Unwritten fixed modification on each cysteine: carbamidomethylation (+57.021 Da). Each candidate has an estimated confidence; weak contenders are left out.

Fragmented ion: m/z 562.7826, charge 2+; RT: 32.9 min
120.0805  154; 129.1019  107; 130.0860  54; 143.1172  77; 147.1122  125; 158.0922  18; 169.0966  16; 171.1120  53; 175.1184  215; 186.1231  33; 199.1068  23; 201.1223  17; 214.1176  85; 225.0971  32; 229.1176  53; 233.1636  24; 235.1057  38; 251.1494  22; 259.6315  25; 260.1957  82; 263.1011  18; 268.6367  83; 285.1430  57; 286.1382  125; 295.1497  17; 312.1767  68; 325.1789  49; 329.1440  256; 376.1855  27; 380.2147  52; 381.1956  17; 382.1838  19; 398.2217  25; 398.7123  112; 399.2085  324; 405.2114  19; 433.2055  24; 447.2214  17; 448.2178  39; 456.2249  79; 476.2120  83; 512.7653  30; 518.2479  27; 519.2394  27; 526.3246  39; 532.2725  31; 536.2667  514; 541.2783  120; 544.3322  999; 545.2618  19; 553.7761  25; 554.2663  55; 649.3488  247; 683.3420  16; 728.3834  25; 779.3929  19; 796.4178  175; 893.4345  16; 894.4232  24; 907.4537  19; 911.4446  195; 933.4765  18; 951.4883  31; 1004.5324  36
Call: [+43.0058]-GLDFLHSHR
Posterior probability: 99%
Modified residues: carbamylation on the N-terminus
Precursor error: -1.5 ppm
Explained intensity: 59%
Bonds covered: 8 of 8
From protein: Cyclin-dependent kinase 6 (CDK6, Q00534)
Organism: Homo sapiens
Neutral mass: 1123.551 Da
Marked peaks:
175.1184  y1
312.1767  y2
399.2085  y3
536.2667  y4
268.6367  y4 2+
649.3488  y5
325.1789  y5 2+
796.4178  y6
398.7123  y6 2+
911.4446  y7
456.2249  y7 2+
512.7653  y8 2+
214.1176  b2
329.1440  b3
476.2120  b4
158.0922  y1-NH3
295.1497  y2-NH3
381.1956  y3-H2O
382.1838  y3-NH3
519.2394  y4-NH3
259.6315  y4-H2O 2+
779.3929  y6-NH3
893.4345  y7-H2O
894.4232  y7-NH3
447.2214  y7-H2O 2+
186.1231  a2
448.2178  a4
553.7761  p-H2O 2+
554.2663  p-NH3 2+
201.1223  int(LD-CO)
225.0971  int(HS)
229.1176  int(LD)
235.1057  int(DF-CO)
251.1494  int(LH)
263.1011  int(DF)
376.1855  int(LDF)
120.0805  F immonium

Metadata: Sample organism: Homo sapiens. Conditions of this sample: run type: fraction series; strain: HEK293; material: cells; dose: 1 mg peptide; fraction: 04. Proteins were digested with trypsin. Fragmentation: HCD.